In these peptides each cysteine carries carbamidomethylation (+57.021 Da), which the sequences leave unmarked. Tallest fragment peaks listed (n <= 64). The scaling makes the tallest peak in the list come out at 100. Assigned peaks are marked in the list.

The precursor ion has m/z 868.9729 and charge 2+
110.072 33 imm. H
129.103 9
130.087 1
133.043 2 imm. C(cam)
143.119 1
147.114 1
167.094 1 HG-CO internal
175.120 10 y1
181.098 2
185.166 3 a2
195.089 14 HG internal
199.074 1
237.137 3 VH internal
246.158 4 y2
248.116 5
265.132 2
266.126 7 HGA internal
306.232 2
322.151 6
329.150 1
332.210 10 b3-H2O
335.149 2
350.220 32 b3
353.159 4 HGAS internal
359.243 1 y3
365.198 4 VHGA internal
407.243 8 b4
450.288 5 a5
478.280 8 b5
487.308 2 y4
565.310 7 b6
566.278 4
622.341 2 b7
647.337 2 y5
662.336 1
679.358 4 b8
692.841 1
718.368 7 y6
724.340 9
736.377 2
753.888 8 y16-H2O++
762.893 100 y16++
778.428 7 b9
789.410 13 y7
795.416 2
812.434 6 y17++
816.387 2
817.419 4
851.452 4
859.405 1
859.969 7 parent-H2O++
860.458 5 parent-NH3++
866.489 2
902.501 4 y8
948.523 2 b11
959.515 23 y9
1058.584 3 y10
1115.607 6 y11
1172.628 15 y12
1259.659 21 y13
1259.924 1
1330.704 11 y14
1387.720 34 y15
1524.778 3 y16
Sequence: LVHGASGGVGLAACQIAR
Assignment confidence: very strong
Modified residues: only the fixed ones
Calculated mass: 1735.9152 Da
Protein match: Quinone oxidoreductase (CRYZ, Q08257)
Residues: 153-170
Order taken from the database: none

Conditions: Sample from Homo sapiens. Proteins analysed by LC-MS/MS on a Q Exactive. Note that fragmentation was by HCD.